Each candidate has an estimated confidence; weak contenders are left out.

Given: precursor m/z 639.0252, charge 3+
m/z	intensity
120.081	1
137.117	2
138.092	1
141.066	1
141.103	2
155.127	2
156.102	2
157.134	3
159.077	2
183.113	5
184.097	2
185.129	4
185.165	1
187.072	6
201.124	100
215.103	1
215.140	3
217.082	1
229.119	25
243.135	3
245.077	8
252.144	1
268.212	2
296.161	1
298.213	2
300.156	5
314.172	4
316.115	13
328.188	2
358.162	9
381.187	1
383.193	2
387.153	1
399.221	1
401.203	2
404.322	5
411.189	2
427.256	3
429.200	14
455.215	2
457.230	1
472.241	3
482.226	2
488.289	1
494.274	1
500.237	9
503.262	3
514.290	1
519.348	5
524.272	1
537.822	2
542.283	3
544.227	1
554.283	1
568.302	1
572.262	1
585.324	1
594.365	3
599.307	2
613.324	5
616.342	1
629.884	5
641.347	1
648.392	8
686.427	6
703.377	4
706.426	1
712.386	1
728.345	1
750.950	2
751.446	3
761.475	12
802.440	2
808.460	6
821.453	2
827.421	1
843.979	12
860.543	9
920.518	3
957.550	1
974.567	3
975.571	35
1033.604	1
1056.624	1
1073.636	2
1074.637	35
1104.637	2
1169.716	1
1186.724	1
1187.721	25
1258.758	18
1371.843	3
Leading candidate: DLADELALVDVIEDK(+8)LK(+8)
Probability correct: 99%
Modifications: a heavy SILAC label on K15 and a heavy SILAC label on K17
Elemental formula: C72[13C]12H143N15[15N]4O30
Monoisotopic mass: 1914.0532 Da
Backbone bonds with an ion: 15 of 16
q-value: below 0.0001
Protein: L-lactate dehydrogenase A chain (LDHA, P00338)
Observed mass: 1914.054 Da
Fragment ions: 201.124 [a2]; 975.571 [y8]; 1074.637 [y9]; 229.119 [b2]; 1187.721 [y10]; 1258.758 [y11]; 429.200 [int LADE]; 316.115 [int ADE]; 761.475 [y6]; 843.979 [y15++]; 860.543 [y7]; 358.162 [int DEL]; 648.392 [y5]; 245.077 [int DE]; 686.427 [y12++]; 808.460 [y14++]; 187.072 [int AD]; 519.348 [y4]; 629.884 [y11++]; 404.322 [y3]; 300.156 [b3]; 185.129 [int LA]; 314.172 [int ELA]; 594.365 [y10++]; 157.134 [int LA-CO]; 1371.843 [y12]; 215.140 [int EL-CO]; 243.135 [int EL]; 751.446 [y13++ M+1]; 427.256 [int ELAL]; 268.212 [y2]; 750.950 [y13++]; 155.127 [y1]; 537.822 [y9++]; 137.117 [y1-H2O]; 298.213 [int LAL]; 328.188 [int LVD]; 159.077 [int AD-CO]; 728.345 [b7]; 296.161 [int ELA-H2O]; 217.082 [int DE-CO]; 457.230 [int DVIE]; 1056.624 [y9-H2O]; 544.227 [b5]; 381.187 [int EDK(+8)]; 494.274 [int IEDK(+8)]; 488.289 [y8++]; 215.103 [int VD]; 1169.716 [y10-H2O]; 252.144 [int DK(+8)]

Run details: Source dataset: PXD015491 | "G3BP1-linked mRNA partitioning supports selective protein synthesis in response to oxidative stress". Sample: Homo sapiens. Recorded for this sample: strain: PC-3; material: cells; extract: streptavidin pull-down of APEX-biotinylated proteins; silac mix: light empty-vector APEX control and heavy APEX-G3BP1. Peptides were generated by digestion with trypsin. Instrument used: Orbitrap Fusion Lumos. Fragmentation used: HCD.